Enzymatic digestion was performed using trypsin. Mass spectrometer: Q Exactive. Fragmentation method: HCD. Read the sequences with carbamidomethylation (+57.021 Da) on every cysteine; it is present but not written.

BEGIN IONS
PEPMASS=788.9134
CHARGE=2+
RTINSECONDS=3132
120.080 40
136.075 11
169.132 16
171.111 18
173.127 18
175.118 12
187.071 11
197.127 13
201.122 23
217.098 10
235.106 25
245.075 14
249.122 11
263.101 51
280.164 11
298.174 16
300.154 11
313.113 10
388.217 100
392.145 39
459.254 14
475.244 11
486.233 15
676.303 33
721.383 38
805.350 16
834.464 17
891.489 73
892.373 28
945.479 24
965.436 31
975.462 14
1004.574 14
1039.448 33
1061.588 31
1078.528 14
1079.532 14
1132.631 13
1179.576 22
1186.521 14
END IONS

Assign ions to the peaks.
y1 (175.12); y7 (721.38); y8 (834.46); y9 (891.49); y10 (1004.57); y11 (1061.59); y12 (1132.63); b2 (201.12); a2 (173.13)

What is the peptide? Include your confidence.
- LSEDAGLGISSTASLR (confidence 99%)

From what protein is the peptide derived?
Pregnancy zone protein (PZP, P20742), residues 778 to 793 (other genes whose proteins hold it: 1).

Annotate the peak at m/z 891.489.
The signal at m/z 891.489 corresponds to y9, namely the last 9 residues (GISSTASLR), charge 1+.